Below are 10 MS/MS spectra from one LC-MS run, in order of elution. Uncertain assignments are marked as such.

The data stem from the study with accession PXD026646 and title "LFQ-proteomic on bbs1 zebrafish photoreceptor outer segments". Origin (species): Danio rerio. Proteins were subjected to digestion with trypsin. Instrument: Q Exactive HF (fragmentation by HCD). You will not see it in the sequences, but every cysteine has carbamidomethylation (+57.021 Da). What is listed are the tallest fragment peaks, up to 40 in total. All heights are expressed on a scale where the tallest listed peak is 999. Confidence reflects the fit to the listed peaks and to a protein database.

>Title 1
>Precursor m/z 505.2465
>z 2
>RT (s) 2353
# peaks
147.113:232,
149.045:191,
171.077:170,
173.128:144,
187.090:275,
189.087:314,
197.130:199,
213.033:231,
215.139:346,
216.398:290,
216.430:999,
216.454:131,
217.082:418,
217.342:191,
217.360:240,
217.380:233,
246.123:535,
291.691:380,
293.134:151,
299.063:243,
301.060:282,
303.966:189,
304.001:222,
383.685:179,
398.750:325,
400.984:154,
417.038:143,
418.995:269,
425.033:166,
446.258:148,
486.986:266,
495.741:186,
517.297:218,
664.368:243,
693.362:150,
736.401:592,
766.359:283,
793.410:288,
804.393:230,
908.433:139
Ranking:
1. TDEFAGIEK - very strong
Molecular formula: C44H68N10O17; Order not fixed by the main ion series: G6-E8
Matched peaks:
* 147.113 = y1 +K
* 446.258 = y4 +GIE
* 517.297 = y5 +A
* 664.368 = y6 +F
* 793.410 = y7 +E
* 908.433 = y8 +D
* 217.082 = b2 +TD
* 189.087 = a2

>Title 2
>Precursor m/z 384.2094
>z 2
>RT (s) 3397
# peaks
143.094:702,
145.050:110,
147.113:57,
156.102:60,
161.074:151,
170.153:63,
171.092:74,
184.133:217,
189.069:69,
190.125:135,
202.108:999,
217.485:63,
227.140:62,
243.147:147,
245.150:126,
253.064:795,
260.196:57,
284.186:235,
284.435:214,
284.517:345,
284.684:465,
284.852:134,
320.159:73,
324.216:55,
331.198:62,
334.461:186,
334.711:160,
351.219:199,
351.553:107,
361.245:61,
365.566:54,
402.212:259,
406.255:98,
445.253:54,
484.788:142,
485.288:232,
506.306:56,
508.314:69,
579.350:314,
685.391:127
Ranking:
1. GMAFTLK - strong
Molecular formula: C35H58N8O9S; Order not fixed by the main ion series: G1-M2
Matched peaks:
* 147.113 = y1 +K
* 260.196 = y2 +L
* 361.245 = y3 +T
* 508.314 = y4 +F
* 579.350 = y5 +A
* 189.069 = b2 +GM
* 161.074 = a2

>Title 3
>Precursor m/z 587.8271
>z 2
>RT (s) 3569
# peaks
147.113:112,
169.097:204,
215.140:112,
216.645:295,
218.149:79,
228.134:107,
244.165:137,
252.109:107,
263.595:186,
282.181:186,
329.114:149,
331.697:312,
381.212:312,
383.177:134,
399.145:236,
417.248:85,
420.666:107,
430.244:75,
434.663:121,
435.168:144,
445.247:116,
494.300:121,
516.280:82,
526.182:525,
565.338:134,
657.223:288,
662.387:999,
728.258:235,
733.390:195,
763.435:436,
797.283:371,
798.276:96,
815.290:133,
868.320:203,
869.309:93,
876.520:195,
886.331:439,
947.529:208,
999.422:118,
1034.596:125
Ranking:
1. INTLTTTWPK - strong
Molecular formula: C54H87N13O16; Order not fixed by the main ion series: I1-N2, T3-L4
Matched peaks:
* 147.113 = y1 +K
* 244.165 = y2 +P
* 430.244 = y3 +W
* 733.390 = y6 +TTT
* 947.529 = y8 +TL
* 228.134 = b2 +IN
Probably co-isolated: HNNCMASALTPAIYAK, charge 3, m/z 587.95; its peaks: y2 218.149, b2 252.109, y3 381.212, y4 494.300, b4 526.182, y5 565.338, b5 657.223, y6 662.387, b6 728.258, y7 763.435, b7 815.290, y8 876.520, b8 886.331

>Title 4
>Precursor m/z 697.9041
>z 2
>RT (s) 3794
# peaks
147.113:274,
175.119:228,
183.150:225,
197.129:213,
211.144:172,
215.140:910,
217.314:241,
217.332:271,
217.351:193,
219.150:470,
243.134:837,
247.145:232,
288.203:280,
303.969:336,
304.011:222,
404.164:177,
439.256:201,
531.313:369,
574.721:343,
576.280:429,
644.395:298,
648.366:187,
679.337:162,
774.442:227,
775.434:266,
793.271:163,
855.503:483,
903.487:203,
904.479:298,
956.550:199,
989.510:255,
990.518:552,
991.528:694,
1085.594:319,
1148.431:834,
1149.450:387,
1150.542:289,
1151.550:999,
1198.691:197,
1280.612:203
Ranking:
1. VPIETPTQQLIR - very strong
Molecular formula: C62H107N17O19; Order not fixed by the main ion series: P6-L10
Matched peaks:
* 175.119 = y1 +R
* 288.203 = y2 +I
* 855.503 = y7
* 956.550 = y8 +T
* 1085.594 = y9 +E
* 1198.691 = y10 +I
* 648.366 = y11++ +P
* 197.129 = b2 +VP
* 439.256 = b4 +IE

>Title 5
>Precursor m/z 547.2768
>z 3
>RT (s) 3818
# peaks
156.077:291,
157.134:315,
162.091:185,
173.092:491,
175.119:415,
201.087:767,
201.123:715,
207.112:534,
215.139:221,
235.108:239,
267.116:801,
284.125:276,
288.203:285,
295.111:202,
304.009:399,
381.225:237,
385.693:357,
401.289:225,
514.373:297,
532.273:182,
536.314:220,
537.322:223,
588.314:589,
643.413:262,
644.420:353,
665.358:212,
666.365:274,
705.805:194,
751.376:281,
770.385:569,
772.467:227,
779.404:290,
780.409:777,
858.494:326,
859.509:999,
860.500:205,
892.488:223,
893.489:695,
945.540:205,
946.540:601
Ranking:
1. ALPADITGMPEYPHK - weak
Matched peaks:
* 381.225 = y3 +PHK
* 770.385 = y6 +PEY
* 385.693 = y6++
* 157.134 = a2

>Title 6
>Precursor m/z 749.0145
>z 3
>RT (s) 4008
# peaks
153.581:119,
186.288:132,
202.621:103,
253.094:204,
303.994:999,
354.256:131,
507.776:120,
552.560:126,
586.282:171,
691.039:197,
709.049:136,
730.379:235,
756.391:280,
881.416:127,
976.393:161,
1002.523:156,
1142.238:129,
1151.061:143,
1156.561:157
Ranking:
1. HDPTNM[+15.9949]TYLSNQAAVYFEK - strong
Molecular formula: C99H145N25O33S; Order not fixed by the main ion series: H1-D2, P3-Y8, S10-A13, A14-V15, Y16-K19
Matched peaks:
* 586.282 = y4
* 756.391 = y6 +AV
* 1156.561 = y10
* 253.094 = b2 +HD
* 976.393 = b8

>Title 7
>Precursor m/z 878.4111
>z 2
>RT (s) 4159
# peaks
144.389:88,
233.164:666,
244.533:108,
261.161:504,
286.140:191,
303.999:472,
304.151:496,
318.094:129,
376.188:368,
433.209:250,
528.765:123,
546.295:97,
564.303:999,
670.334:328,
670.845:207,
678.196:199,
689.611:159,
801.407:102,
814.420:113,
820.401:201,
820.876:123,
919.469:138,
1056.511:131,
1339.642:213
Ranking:
1. DSDVPWHVSMQVAER - strong
Molecular formula: C75H114N22O25S; Order not fixed by the main ion series: D1-D3, P5-W6, S9-R15
Matched peaks:
* 820.401 = y7
* 919.469 = y8 +V
* 528.765 = y9++ +H
* 1339.642 = y11 +PW
* 670.334 = y11++
* 318.094 = b3 +DSD

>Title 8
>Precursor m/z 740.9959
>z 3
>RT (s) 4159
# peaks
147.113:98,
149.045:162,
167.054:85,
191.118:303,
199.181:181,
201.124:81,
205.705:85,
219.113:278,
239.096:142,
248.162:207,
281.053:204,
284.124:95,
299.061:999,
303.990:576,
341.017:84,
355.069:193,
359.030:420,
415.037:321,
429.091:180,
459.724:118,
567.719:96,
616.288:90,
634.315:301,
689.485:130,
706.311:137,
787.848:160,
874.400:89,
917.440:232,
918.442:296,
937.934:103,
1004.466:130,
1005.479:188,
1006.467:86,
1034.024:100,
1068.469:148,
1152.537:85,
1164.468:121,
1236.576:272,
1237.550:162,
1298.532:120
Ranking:
1. FAEGELYIDDGHSFNYDTK - strong
Molecular formula: C100H137N23O35; Order not fixed by the main ion series: F1-A2, E3-L6, G11-H12, S13-D17
Matched peaks:
* 147.113 = y1 +K
* 248.162 = y2 +T
* 874.400 = y7
* 1068.469 = y9 +GH
* 1298.532 = y11 +DD
* 706.311 = y12++ +I
* 787.848 = y13++ +Y
* 219.113 = b2 +FA
* 191.118 = a2

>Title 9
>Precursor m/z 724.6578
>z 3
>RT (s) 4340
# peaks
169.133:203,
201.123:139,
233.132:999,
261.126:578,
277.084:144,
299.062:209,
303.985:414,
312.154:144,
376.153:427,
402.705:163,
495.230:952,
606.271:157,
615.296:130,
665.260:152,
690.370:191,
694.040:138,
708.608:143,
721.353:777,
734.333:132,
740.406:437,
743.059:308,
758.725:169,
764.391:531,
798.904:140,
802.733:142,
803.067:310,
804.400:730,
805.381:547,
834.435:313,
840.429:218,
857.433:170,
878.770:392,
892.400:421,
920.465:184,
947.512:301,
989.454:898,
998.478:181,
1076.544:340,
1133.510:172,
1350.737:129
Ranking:
1. GMEM[+15.9949]LSINFGSPSAQEDSQK - weak
2. GM[+15.9949]EMLSINFGSPSAQEDSQK - very weak
The fragments leave the site open.
Matched peaks for the leading candidate:
* 606.271 = y5
* 734.333 = y6 +Q
* 805.381 = y7 +A
* 989.454 = y9 +PS
* 495.230 = y9++
* 1133.510 = y11 +GS
* 665.260 = b6
* 892.400 = b8 +IN

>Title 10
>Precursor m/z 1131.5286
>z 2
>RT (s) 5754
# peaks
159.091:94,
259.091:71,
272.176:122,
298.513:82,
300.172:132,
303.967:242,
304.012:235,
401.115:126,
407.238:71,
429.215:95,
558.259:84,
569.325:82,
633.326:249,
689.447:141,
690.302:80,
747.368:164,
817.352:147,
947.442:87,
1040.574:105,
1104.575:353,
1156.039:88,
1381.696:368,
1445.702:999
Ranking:
1. WIEECVPEDPFLNPELM[+15.9949]K - strong
Molecular formula: C102H152N22O32S2; Order not fixed by the main ion series: W1-I2, C5-V6, P7-D9, P10-L12, P14-E15, L16-K18
Matched peaks:
* 407.238 = y3 +LM[+15.9949]K
* 633.326 = y5 +PE
* 747.368 = y6 +N
* 1104.575 = y9 +PFL
* 1445.702 = y12 +PED
* 300.172 = b2 +WI
* 429.215 = b3 +E
* 558.259 = b4 +E
* 817.352 = b6 +CV
* 1040.574 = y9-CH4SO
* 1381.696 = y12-CH4SO
* 272.176 = a2
* 259.091 = EE internal
* 159.091 = Imm-W